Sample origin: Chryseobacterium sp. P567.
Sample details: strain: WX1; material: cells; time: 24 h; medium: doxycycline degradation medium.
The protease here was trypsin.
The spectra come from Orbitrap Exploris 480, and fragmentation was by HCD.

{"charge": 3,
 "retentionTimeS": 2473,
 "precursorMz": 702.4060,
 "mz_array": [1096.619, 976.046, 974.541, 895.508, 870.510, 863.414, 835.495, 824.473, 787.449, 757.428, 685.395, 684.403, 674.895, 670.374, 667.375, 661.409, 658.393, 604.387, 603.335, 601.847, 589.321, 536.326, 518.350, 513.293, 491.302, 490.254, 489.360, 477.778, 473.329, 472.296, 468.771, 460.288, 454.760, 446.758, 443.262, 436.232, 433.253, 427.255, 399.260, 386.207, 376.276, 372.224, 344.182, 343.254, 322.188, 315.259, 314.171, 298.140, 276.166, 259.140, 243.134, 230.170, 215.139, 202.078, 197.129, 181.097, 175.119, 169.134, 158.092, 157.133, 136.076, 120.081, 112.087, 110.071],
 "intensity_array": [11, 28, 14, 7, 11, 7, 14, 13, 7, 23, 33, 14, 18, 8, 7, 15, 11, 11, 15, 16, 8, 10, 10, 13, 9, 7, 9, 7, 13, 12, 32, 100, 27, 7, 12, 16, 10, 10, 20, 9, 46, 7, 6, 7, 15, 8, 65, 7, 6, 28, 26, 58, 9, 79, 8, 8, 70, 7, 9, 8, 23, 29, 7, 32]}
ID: (+229.16)-IEIGDLVIDK(+229.16)DNFR
Probability correct: 0.99
Chemical formula: C89[13C]8H159N21[15N]2O28
Calculated mass: 2104.1934 Da
Error: +1.3 ppm
Share of listed intensity explained: 27%
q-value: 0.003
Observed mass: 2104.196 Da
Termini: one end was not made by the enzyme
Matched peaks: 112.087 = imm. R-NH3; 120.081 = imm. F; 158.092 = y1-NH3; 175.119 = y1; 230.170 = tag ion; 315.259 = a1; 322.188 = y2; 343.254 = b1; 436.232 = y3; 454.760 = y5^2+; 472.296 = b2; 674.895 = y9^2+; 757.428 = b5; 835.495 = b11^2+; 870.510 = b6